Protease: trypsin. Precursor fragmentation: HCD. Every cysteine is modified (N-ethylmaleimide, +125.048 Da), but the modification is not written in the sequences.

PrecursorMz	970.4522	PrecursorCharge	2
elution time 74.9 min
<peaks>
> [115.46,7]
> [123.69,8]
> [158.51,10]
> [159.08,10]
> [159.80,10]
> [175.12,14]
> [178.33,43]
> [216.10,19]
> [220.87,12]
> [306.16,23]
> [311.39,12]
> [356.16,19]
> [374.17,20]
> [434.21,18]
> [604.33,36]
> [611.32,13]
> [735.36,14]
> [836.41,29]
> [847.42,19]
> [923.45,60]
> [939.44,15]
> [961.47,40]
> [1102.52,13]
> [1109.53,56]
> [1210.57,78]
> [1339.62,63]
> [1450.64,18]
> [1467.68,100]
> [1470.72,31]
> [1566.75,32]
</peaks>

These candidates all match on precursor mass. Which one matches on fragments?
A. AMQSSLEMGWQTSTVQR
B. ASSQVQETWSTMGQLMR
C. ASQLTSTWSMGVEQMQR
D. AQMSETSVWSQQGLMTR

B, ASSQVQETWSTMGQLMR. In terms of matched b and y ions, the counts are 1 for A, 13 for B, 3 for C and 1 for D.

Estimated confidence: 99%
Interpreted peaks:
1467.68	y12
1210.57	y10
1339.62	y11
923.45	y8
1109.53	y9
604.33	y5
1566.75	y13
836.41	y7
306.16	y2
374.17	b4
216.10	internal SQ
356.16	b4-H2O
1450.64	y12-NH3
735.36	y6
175.12	y1
159.08	b2